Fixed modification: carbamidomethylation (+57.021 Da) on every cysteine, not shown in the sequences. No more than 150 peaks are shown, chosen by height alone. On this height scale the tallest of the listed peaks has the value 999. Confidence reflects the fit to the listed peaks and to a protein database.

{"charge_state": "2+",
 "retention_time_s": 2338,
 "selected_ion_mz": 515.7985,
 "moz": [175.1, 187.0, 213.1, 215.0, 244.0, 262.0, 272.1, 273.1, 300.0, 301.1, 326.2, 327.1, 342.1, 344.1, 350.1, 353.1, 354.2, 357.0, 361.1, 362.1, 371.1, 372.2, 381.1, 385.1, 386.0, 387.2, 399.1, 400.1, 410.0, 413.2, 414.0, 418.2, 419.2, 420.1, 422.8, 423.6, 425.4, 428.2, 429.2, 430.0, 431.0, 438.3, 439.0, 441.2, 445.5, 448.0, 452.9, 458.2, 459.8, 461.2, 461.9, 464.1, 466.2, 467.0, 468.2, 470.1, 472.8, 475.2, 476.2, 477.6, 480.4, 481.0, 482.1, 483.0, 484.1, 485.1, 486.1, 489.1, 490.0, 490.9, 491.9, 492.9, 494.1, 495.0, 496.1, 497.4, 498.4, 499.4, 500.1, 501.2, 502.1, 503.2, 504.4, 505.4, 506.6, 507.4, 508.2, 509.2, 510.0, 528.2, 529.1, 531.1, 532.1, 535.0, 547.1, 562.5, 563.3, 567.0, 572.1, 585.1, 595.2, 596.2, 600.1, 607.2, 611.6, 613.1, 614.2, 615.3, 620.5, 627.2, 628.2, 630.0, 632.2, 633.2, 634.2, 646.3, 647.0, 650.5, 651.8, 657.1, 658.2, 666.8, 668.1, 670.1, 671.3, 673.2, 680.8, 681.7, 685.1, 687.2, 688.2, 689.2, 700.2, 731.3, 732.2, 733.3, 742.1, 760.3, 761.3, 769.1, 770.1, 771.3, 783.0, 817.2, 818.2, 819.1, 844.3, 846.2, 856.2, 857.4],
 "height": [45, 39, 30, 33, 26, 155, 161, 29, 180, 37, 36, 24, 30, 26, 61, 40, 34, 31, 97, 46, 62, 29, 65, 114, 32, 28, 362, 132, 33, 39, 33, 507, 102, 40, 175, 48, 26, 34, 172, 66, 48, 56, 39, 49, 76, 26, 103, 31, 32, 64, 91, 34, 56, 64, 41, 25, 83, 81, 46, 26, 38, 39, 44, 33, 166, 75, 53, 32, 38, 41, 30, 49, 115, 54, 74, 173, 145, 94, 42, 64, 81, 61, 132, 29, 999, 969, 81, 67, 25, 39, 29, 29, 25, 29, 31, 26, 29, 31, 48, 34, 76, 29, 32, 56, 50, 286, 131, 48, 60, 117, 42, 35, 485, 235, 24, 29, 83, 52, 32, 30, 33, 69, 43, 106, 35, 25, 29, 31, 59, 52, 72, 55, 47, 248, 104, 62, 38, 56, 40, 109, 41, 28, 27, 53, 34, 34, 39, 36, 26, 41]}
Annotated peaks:
* 506.6 = p-H2O^2+
* 418.2 = y4
* 632.2 = y6
* 399.1 = b4
* 613.1 = b6
* 731.3 = y7
* 633.2 = y6 M+1
* 300.0 = b3
* 422.8 = y8^2+
* 272.1 = a3
* 262.0 = y2
* 614.2 = b6 M+1
* 494.1 = b5-H2O
* 670.1 = b7
* 732.2 = y7 M+1
* 419.2 = y4 M+1
* 361.1 = y3
* 595.2 = b6-H2O
* 381.1 = b4-H2O
* 371.1 = a4
* 175.1 = y1
* 187.0 = b2
* 671.3 = b7 M+1
* 596.2 = b6-H2O M+1
Top candidate: ADIVLTGVSR (almost certain, 99%)
Mods: none
Molecular formula: C44H79N13O15
Theoretical neutral mass: 1029.5819 Da
Precursor error: +0.6 ppm
Share of listed intensity explained: 40%
Backbone bonds with an ion: 7 of 9
Measured neutral mass: 1029.582 Da

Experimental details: Digestion: trypsin. Note that fragmentation was by CID. Fragments were measured at unit resolution, so match them within 0.5 m/z.